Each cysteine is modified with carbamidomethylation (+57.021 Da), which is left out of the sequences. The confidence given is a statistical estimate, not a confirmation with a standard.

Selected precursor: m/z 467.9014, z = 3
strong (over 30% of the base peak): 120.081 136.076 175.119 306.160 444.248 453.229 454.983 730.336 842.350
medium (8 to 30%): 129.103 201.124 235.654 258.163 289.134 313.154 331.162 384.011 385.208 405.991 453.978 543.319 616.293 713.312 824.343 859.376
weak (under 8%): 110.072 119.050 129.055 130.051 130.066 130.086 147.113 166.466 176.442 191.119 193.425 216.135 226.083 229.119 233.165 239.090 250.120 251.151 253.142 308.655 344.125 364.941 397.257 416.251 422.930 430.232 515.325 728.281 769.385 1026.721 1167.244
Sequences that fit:
1. SKDIVENYFMR [0.99]
Modifications: none; Calculated monoisotopic mass: 1400.6758 Da; Precursor mass error: +4.7 ppm; Intensity explained: 67%; Source protein: Transcription intermediary factor 1-beta (TRIM28, Q13263); Residues: 126-136; Species: Homo sapiens; Precursor neutral mass: 1400.682 Da
Fragment assignments:
imm(F): 120.08
imm(Y): 136.08
y1: 175.12
internal-DI-28: 201.12
b2: 216.14
internal-DI: 229.12
y2-17: 289.13
y2: 306.16
b3-18: 313.15
b3: 331.16
a4: 416.25
b4: 444.25
y3: 453.23
b5: 543.32
y4: 616.29
y5-17: 713.31
y5: 730.34
y6-17: 842.35
y6: 859.38

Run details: Sampled organism(s): Homo sapiens. How were the ions fragmented? By HCD.